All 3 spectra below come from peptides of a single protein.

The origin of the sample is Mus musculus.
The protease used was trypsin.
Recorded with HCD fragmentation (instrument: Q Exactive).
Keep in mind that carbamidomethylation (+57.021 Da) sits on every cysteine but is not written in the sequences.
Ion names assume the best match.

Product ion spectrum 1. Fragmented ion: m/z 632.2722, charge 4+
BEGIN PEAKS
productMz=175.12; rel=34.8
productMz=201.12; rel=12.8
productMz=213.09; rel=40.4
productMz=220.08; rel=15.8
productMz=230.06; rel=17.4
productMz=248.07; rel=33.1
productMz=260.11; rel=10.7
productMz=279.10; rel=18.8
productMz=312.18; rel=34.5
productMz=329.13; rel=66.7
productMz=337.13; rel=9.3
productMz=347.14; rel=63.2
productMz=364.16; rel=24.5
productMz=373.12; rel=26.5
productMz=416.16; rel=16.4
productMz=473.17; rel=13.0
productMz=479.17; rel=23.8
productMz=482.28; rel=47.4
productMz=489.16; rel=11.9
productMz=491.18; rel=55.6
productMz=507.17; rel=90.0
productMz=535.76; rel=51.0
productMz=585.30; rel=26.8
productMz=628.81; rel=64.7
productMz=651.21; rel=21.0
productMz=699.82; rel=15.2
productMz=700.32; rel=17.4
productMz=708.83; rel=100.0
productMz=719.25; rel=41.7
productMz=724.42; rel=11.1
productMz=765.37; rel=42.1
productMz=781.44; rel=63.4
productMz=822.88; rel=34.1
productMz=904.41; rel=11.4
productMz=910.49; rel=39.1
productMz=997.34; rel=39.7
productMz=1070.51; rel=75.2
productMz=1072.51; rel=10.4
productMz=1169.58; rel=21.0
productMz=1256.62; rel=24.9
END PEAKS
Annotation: y1 175.12, internal PD 213.09, a2 220.08, b2-H2O 230.06, b2 248.07, internal VC 260.11, internal DY 279.10, y2 312.18, b3-H2O 329.13, b3 347.14, internal CPD 373.12, a4 479.17, y4 482.28, b4-H2O 489.16, internal PDYD 491.18, b4 507.17, y8^2 535.76, y9^2 585.30, y10^2 628.81, y11-H2O^2 699.82, y11-NH3^2 700.32, y11^2 708.83, b6 719.25, y5 724.42, y12^2 765.37, y6 781.44, y13^2 822.88, y14^2 904.41, y7 910.49, b8 997.34, y8 1070.51, y9 1169.58, y10 1256.62
Likeliest peptide: CSVCPDYDLCSVCEGK[GG]GLHR (99%)

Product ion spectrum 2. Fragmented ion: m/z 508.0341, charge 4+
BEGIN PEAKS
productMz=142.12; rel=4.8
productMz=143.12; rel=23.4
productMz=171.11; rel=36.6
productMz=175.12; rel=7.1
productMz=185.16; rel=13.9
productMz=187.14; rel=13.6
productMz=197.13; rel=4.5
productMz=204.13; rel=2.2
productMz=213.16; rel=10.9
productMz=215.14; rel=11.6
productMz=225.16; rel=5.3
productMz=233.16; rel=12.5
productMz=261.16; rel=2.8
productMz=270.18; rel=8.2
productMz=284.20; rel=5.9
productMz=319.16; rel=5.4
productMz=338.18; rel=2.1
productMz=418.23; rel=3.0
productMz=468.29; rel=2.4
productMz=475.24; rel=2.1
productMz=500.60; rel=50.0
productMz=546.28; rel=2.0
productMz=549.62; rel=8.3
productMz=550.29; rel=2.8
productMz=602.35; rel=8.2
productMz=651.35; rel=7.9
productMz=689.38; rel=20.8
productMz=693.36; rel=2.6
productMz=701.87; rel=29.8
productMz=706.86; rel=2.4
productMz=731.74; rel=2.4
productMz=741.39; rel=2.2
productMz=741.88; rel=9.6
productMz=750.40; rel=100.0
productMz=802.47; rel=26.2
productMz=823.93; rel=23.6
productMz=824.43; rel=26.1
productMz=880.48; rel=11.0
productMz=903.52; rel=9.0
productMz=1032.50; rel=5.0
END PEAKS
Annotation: a2 143.12, b2 171.11, y1 175.12, internal VL-CO 185.16, internal VL 213.16, internal LF-CO 233.16, internal LF 261.16, b3 270.18, internal AVL 284.20, y2 338.18, internal PTLR 468.29, y3 475.24, y13^3 500.60, y4 546.28, y14^3 549.62, y11^2 651.35, y12^2 701.87, y13-H2O^2 741.39, y13-NH3^2 741.88, y13^2 750.40, y14^2 823.93, y14^2 iso1 824.43, y15^2 880.48, y9 1032.50
Likeliest peptide: VAVLFPTLRPGGFQAHYR (99%)
Probable second peptide in the scan: LTLSALVDGK (2+), giving y2 204.13, b2 215.14, y3 319.16, y4 418.23, y6 602.35, y7 689.38, y8 802.47, y9 903.52

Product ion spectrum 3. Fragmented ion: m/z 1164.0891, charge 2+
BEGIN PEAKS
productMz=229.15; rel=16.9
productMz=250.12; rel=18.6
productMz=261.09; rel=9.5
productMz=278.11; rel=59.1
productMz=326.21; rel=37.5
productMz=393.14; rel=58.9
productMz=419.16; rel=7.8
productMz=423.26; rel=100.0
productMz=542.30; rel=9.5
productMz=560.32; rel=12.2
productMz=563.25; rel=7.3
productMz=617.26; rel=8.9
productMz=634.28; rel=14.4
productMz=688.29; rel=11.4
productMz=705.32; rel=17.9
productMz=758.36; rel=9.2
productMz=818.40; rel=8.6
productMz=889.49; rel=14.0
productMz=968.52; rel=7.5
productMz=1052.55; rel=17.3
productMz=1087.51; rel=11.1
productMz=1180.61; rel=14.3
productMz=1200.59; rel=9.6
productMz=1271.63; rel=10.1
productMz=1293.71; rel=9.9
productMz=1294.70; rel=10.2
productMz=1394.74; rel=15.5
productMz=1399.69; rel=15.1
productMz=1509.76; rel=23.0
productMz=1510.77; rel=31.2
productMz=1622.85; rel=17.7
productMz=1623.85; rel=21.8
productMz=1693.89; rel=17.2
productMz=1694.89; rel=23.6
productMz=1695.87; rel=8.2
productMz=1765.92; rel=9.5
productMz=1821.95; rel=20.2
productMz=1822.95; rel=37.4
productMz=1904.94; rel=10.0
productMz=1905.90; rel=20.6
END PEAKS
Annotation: y2 229.15, a2 250.12, b2-NH3 261.09, b2 278.11, y3 326.21, b3 393.14, y4 423.26, y5 560.32, b5 563.25, b6-NH3 617.26, b6 634.28, b7-NH3 688.29, b7 705.32, b8 818.40, y7 889.49, y8 1052.55, y9 1180.61, y11 1394.74, y12 1509.76, y12 iso1 1510.77, y13 1622.85, y13 iso1 1623.85, y14 1693.89, y14 iso1 1694.89, y16 1821.95, y16 iso1 1822.95
Likeliest peptide: NYDIGAALDTIQYSK[GG]HPPPL (99%)

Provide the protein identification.
Sequestosome-1 (Sqstm1, Q64337).

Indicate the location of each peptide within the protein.
VAVLFPTLRPGGFQAHYR (51-68), CSVCPDYDLCSVCEGKGLHR (142-161), NYDIGAALDTIQYSKHPPPL (423-442).

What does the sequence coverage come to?
They account for 58 of the protein's 442 residues (13%).